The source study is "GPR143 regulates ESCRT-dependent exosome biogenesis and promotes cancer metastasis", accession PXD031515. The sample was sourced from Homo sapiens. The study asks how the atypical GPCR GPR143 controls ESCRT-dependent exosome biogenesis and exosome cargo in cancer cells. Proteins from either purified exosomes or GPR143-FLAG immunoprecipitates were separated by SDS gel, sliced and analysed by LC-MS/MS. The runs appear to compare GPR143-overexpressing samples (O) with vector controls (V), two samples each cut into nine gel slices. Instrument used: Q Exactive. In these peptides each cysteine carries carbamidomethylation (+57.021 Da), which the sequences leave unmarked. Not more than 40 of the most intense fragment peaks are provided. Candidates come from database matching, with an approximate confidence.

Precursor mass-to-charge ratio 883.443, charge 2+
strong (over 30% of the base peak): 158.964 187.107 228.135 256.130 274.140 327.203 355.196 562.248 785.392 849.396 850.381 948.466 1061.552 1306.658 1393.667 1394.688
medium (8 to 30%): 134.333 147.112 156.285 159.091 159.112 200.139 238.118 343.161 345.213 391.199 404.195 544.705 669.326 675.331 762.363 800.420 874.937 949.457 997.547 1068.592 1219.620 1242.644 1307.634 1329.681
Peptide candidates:
- VSSVSSSALVSSLHM(ox)MK | 0.50
- VSSVSSSALVSSLHMM(ox)K | 0.50
Localization is not certain.
Taxon: Homo sapiens
Fragment ions (first sequence): b3-H2O = 256.13, y13 = 1393.67, y8 = 948.47, y7 = 849.40, y9 = 1061.55, y12 = 1306.66, y13 iso1 = 1394.69, b2 = 187.11, y7-CH4SO = 785.39, b3 = 274.14, y4 = 562.25, b4-H2O = 355.20, precursor-NH3^2 = 874.94, y11 = 1219.62, y6 = 762.36, y1 = 147.11, a2 = 159.11, y9-CH4SO = 997.55, y12-CH4SO = 1242.64, b9-H2O = 800.42, y8 iso1 = 949.46, y13-CH4SO = 1329.68, y10-CH4SO = 1068.59, y5 = 675.33